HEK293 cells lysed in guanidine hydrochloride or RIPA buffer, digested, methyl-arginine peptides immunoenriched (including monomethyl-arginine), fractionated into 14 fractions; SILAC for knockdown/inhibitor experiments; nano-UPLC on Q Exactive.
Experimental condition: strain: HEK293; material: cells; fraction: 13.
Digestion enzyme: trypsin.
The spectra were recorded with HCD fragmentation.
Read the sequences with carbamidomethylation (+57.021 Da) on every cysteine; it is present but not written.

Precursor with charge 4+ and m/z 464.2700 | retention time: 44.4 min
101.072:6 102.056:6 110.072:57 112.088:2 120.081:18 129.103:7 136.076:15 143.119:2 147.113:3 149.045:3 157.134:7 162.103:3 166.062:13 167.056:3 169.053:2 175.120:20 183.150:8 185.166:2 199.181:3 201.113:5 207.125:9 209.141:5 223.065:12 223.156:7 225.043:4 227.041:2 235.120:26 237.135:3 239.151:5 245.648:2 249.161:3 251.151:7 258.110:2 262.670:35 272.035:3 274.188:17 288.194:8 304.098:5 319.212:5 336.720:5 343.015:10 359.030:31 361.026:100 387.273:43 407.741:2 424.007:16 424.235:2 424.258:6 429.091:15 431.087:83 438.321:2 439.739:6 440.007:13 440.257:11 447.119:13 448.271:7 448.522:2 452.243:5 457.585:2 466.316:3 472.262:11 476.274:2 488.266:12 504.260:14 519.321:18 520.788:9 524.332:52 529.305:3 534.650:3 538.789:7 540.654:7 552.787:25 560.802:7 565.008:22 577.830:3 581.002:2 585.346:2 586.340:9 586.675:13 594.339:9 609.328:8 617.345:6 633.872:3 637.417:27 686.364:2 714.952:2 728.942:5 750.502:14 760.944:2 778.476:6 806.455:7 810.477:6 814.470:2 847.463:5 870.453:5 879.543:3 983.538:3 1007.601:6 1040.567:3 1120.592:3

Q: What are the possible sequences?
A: PHVRPIM[Oxidation]QELLHIVR
Reliability: 99%

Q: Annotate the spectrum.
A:
101.072 immonium Q
102.056 immonium E
110.072 immonium H
112.088 immonium R-NH3
175.120 y1
207.125 a2
235.120 b2
237.135 b4-NH3²⁺
245.648 b4²⁺
262.670 y4²⁺
274.188 y2
319.212 y5²⁺
387.273 y3
424.235 b7²⁺
440.007 y14⁴⁺
440.257 y14⁴⁺ isotope
448.271 parent-CH4SO⁴⁺
448.522 parent-CH4SO⁴⁺ isotope
466.316 internal VRPI
488.266 b8²⁺
524.332 y4
540.654 y13³⁺
552.787 b9²⁺
586.340 y14³⁺
586.675 y14³⁺ isotope
609.328 b10²⁺
637.417 y5
728.942 y12-CH4SO²⁺
750.502 y6
760.944 y12²⁺
778.476 y13-CH4SO²⁺
810.477 y13²⁺
847.463 b7
879.543 y7
1007.601 y8
1040.567 b9-CH4SO